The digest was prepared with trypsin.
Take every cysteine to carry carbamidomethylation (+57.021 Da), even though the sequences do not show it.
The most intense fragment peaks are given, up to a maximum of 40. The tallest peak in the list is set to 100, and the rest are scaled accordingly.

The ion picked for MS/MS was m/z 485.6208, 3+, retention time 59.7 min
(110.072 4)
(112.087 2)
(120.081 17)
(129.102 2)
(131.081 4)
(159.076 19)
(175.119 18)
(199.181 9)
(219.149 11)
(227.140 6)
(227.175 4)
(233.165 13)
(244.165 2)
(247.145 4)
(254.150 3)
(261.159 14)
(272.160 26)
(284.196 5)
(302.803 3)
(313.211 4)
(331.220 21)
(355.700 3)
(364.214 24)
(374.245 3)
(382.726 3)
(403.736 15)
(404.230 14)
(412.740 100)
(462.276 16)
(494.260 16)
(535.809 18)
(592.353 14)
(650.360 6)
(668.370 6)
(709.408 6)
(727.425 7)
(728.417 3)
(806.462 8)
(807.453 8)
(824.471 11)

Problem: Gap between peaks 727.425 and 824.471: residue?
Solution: Peak-to-peak difference 97.046; matches proline (P), residue mass 97.053.

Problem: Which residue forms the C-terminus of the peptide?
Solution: R (arginine).

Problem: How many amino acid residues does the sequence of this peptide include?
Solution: A total of 13 residues.

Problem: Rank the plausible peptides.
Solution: TGLLFVPPAIDRR
Certainty: 0.99

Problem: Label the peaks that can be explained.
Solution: 175.119 (y1 +R), 331.220 (y2 +R), 727.425 (y6), 364.214 (y6++), 824.471 (y7 +P), 412.740 (y7++), 462.276 (y8++ +V), 535.809 (y9++ +F), 592.353 (y10++ +L), 159.076 (b2 +TG), 272.160 (b3 +L), 313.211 (y2-H2O), 709.408 (y6-H2O), 355.700 (y6-NH3++), 806.462 (y7-H2O), 807.453 (y7-NH3), 403.736 (y7-H2O++), 404.230 (y7-NH3++), 254.150 (b3-H2O), 131.081 (a2), 244.165 (a3), 199.181 (int(LL-CO)), 219.149 (int(FV-CO)), 227.175 (int(LL)), 233.165 (int(LF-CO)), 247.145 (int(FV)), 261.159 (int(LF)), 284.196 (int(GLL)), 374.245 (int(LLF)), 494.260 (int(PPAID)), 650.360 (int(PPAIDR)), 112.087 (imm(R-NH3)), 120.081 (imm(F))

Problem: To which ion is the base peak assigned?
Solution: m/z 412.740 corresponds to y7++, i.e. the last 7 residues (PPAIDRR), charge 2+.

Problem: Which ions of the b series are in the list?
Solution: b2 and b3.